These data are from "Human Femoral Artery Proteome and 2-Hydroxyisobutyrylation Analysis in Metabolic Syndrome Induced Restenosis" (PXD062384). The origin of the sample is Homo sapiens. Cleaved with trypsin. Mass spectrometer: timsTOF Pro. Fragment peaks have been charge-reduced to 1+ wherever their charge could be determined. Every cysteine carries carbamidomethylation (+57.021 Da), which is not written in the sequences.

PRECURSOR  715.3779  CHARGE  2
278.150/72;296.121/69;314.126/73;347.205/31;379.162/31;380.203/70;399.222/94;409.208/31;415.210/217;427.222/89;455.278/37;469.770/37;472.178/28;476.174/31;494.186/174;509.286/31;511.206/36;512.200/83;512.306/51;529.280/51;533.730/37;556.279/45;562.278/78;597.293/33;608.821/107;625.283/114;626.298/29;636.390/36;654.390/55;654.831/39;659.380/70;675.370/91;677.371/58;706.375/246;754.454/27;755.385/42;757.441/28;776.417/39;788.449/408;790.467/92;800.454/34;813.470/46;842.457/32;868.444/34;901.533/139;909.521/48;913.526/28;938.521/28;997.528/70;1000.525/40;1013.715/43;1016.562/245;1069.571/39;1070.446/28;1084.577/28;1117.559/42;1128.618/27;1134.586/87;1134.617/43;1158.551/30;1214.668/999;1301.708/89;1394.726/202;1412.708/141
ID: QSPTDILLFHMK, 99%
Modified residues: none | Mass error: -1.6 ppm | Intensity explained: 57% | From protein: Collagen alpha-2(VI) chain (COL6A2, P12110) | Location: 60-71 | Peptide ends: one end was not made by the enzyme | Order taken from the database: P3-T4, M11-K12
Peak labels: y2 at 278.150 | b3-NH3 at 296.121 | y3 at 415.210 | int PTDI at 427.222 | b5-H2O at 511.206 | b5-NH3 at 512.200 | y4 at 562.278 | b6-NH3 at 625.283 | y5 at 675.370 | precursor-H2O^2 at 706.375 | b7 at 755.385 | y6 at 788.449 | y7 at 901.533 | b9-H2O at 997.528 | y8 at 1016.562 | b10-H2O at 1134.586 | y10 at 1214.668 | y11 at 1301.708